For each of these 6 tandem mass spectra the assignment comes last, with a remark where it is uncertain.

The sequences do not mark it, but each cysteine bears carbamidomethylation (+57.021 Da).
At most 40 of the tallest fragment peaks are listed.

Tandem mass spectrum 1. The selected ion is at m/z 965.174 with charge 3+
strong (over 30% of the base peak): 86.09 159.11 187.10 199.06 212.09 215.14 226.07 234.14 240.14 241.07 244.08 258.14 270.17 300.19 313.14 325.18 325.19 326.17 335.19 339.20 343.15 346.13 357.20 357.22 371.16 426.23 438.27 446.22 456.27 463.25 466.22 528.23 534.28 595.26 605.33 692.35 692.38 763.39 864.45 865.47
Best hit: SVIGVIQTSVENVASSSEELTASAAQTSK (good, 90%)
Peaks accounted for:
y2+	234.14
y3+	335.19
y4+	463.25
y5+	534.28
y6+	605.33
y7+	692.35
y8+	763.39
y9+	864.45
b3+	300.19
b4+	357.22
y4-NH3+	446.22
b4-H2O+	339.20
b5-H2O+	438.27

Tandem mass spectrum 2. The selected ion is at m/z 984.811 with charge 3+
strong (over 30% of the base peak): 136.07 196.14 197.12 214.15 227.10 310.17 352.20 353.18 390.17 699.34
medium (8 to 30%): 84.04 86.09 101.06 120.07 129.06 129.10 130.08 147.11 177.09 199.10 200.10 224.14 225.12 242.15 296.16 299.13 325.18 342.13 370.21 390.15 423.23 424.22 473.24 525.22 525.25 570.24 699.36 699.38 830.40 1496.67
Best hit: QIQALGFSYDWDREINTTDPEYYK (tentative, 60%)
Peaks accounted for:
y3+	473.24
y5+	699.34
b2+	242.15
b3+	370.21
b2-H2O+	224.14
b3-H2O+	352.20
b3-NH3+	353.18
b4-H2O+	423.23
b4-NH3+	424.22
internal PEY	390.17

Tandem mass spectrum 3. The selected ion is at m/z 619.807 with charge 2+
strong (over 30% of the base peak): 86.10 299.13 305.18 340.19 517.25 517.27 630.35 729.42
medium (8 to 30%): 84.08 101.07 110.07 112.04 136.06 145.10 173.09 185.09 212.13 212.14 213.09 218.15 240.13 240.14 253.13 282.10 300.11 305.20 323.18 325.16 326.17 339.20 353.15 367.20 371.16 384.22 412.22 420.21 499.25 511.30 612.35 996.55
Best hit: TAS(ph)GIVLPDSAK (good, 85%) or T(ph)ASGIVLPDSAK (speculative, 15%)
Same sequence; the site is what is uncertain.
Peaks accounted for (top candidate):
y2+	218.15
y3+	305.18
y4+	420.21
y5+	517.27
y6+	630.35
y7+	729.42
y5-H2O+	499.25
b4-H3PO4+	299.13
b5-H3PO4+	412.22
a2+	145.10
internal LPD	326.17
internal PDSA	371.16
immonium L/I	86.10

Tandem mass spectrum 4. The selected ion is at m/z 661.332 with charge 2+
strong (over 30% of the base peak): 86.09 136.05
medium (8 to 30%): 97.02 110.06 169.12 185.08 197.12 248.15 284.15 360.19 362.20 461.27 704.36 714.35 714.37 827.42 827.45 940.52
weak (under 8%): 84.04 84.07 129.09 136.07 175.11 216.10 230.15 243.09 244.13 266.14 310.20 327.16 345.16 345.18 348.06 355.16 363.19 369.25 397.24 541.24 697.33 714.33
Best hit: SPVILGVS(ph)EGAGR (good, 90%)
Peaks accounted for:
y4+	360.19
b4+	397.24
y8-H3PO4+	714.35
y9-H3PO4+	827.42
y10-H3PO4+	940.52

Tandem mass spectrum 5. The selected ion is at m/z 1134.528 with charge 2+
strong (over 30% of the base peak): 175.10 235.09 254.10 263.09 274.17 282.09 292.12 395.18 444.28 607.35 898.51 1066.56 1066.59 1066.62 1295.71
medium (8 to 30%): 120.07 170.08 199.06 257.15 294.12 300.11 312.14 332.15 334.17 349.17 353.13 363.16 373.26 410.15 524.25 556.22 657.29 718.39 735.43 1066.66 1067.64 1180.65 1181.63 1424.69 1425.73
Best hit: DFAT(ph)SELEDNPAYQYAVVR (tentative, 45%) or DFATS(ph)ELEDNPAYQYAVVR (tentative, 45%)
Same sequence; the site is what is uncertain.
Peaks accounted for (top candidate):
y3+	373.26
y4+	444.28
y5+	607.35
y9+	1066.56
y12+	1424.69
y6-NH3+	718.39

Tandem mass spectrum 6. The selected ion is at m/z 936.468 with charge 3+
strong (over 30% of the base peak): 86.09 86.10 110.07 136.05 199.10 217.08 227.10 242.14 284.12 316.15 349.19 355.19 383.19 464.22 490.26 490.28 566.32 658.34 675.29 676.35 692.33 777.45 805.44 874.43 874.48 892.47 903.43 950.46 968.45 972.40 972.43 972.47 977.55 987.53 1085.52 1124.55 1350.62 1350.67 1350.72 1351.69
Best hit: S(ph)EVLHSGISIIQIPEGVEYGEGNTAK (speculative, 30%) or SEVLHS(ph)GISIIQIPEGVEYGEGNTAK (speculative, 25%) or SEVLHSGIS(ph)IIQIPEGVEYGEGNTAK (speculative, 5%)
Same sequence; the site is what is uncertain.
Peaks accounted for (top candidate):
y5+	490.26
y9+	968.45
y13+	1350.62
b7-H3PO4+	692.33
b9-H3PO4+	892.47
b9-H2O+	972.43
b10-H2O+	1085.52
internal PEGV	383.19
immonium L/I	86.10
immonium H	110.07

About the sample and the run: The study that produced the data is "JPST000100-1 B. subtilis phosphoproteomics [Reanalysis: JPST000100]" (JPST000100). Sample species: Bacillus subtilis. The protease used was trypsin. MS instrument: TripleTOF 5600.